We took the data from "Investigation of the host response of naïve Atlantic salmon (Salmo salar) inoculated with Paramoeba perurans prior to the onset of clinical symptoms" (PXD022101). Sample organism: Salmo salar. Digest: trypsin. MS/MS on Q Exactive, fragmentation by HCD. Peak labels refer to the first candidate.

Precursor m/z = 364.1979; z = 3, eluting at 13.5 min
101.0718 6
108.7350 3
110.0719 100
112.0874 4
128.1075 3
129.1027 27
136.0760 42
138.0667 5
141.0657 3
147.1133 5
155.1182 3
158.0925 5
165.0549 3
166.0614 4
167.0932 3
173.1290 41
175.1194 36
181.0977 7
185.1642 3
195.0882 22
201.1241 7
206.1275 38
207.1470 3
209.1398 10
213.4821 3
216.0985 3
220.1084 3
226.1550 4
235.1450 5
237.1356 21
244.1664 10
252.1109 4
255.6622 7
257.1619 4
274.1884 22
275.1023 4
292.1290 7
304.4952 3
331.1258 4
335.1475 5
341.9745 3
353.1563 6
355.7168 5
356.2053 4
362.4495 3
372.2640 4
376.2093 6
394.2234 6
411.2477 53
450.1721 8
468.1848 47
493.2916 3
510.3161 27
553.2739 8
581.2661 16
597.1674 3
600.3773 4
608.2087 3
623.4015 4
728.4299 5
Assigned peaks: 110.0719 = immonium H | 112.0874 = immonium R-17 | 158.0925 = y1-17 | 167.0932 = a2 | 175.1194 = y1 | 195.0882 = b2 | 206.1275 = y3^2 | 209.1398 = int VH-28 | 216.0985 = int GGT | 237.1356 = int VH | 252.1109 = b3 | 255.6622 = y4^2 | 257.1619 = y2-17 | 274.1884 = y2 | 331.1258 = int GGTD | 335.1475 = b4-18 | 353.1563 = b4 | 394.2234 = y3-17 | 411.2477 = y3 | 450.1721 = b5-18 | 468.1848 = b5 | 493.2916 = y4-17 | 510.3161 = y4 | 553.2739 = a6 | 581.2661 = b6 | 623.4015 = y5
Best candidate: HGGTDIVHVR
Estimated probability: 0.99
Mods: none
Formula: C46H75N17O14
Neutral mass: 1089.572 Da
Residues whose order the peaks leave open: H1-G2